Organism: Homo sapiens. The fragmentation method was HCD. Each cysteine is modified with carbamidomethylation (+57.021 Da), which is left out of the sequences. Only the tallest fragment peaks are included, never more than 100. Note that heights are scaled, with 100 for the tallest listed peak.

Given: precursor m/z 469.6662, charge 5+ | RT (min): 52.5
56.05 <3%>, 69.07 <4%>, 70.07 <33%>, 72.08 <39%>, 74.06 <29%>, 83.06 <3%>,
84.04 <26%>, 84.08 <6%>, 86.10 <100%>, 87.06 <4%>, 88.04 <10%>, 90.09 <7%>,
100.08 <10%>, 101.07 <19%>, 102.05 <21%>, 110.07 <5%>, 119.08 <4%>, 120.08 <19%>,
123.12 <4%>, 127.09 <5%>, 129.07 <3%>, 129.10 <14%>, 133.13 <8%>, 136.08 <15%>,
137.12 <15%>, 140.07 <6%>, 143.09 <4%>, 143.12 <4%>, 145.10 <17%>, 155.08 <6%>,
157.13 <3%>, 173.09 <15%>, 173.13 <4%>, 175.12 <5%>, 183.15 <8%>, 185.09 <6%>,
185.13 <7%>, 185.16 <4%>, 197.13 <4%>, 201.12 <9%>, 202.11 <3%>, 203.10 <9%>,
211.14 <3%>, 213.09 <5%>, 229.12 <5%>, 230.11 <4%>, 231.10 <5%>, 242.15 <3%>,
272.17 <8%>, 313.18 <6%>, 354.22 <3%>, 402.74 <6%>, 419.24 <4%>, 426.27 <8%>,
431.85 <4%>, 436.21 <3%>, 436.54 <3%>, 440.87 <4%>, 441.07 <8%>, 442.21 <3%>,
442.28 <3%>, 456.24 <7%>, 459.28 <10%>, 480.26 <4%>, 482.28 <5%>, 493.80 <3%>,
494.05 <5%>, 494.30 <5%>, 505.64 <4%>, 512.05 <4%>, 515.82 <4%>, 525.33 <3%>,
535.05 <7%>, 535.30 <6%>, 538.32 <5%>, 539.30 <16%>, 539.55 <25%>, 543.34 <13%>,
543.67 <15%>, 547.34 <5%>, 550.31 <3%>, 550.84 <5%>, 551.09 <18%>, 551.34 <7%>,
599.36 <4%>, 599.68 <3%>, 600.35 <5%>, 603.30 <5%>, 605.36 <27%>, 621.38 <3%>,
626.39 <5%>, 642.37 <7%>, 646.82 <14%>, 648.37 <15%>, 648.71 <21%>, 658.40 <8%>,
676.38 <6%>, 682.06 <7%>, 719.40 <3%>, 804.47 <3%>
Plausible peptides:
  ATQTEGELRVTQILKEKFPR: high
PTMs: none | Monoisotopic mass: 2343.2910 Da | Error: +1.5 ppm | Backbone bonds with an ion: 14 of 19 | Protein match: BolA-like protein 3 (BOLA3, Q53S33) | Species: Homo sapiens | Order not shown by the fragments: A1-T2, G6-E7, R9-Q12
Ions assigned:
86.10	immonium L/I
72.08	immonium V
70.07	immonium P
74.06	immonium T
605.36	y15+++
84.04	immonium E-H2O
102.05	immonium E
648.71	y16+++ 13C
101.07	immonium Q
120.08	immonium F
145.10	a2
173.09	b2
543.67	y13+++ 13C
648.37	y16+++
543.34	y13+++
459.28	y7++
272.17	y2
682.06	y17+++
84.08	immonium K-NH3
676.38	y5
402.74	y6++
155.08	b2-H2O
175.12	y1
547.34	y4
515.82	y8++
419.24	y3
505.64	y12+++
804.47	y6